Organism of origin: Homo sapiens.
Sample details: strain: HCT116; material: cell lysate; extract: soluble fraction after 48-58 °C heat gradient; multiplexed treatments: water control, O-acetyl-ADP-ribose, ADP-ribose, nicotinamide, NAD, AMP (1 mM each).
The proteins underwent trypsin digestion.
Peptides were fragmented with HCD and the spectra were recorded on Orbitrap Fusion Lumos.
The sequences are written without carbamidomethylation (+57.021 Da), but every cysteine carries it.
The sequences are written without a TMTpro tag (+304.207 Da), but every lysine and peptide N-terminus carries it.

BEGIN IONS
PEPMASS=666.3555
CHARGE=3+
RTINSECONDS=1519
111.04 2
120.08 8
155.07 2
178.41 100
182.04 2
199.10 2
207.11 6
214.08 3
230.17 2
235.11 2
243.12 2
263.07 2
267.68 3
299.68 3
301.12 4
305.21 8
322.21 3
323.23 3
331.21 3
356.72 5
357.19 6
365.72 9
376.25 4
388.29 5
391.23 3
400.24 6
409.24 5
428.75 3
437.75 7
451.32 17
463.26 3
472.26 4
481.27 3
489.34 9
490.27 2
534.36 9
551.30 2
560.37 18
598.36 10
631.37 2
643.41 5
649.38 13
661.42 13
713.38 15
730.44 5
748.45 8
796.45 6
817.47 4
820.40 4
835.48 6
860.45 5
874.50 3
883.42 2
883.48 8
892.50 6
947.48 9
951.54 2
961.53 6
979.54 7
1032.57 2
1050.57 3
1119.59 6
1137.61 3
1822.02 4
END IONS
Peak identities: 451.32: y(1), 598.36: y(2), 299.68: y(2)^2, 713.38: y(3), 357.19: y(3)^2, 860.45: y(4), 947.48: y(5), 376.25: b(1), 489.34: b(2), 560.37: b(3), 661.42: b(4), 748.45: b(5), 835.48: b(6), 892.50: b(7), 979.54: b(8), 1050.57: b(9), 1137.61: b(10), 534.36: y(2)-CH4SO, 267.68: y(2)-CH4SO^2, 649.38: y(3)-CH4SO, 796.45: y(4)-CH4SO, 883.48: y(5)-CH4SO, 643.41: b(4)-H2O, 730.44: b(5)-H2O, 817.47: b(6)-H2O, 874.50: b(7)-H2O, 961.53: b(8)-H2O, 1032.57: b(9)-H2O, 1119.59: b(10)-H2O, 951.54: a(8), 207.11: internal SF-CO, 235.11: internal SF, 263.07: internal DM(+15.99), 120.08: imm(F), 305.21: intact tag
What it could be: {"ALATSSGSASFDM(+15.99)K": "99%"}
Modifications: oxidation on M13
Calculated monoisotopic mass: 1996.0432 Da
Precursor mass error: +0.7 ppm
Intensity explained: 55%
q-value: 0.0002
Species: Homo sapiens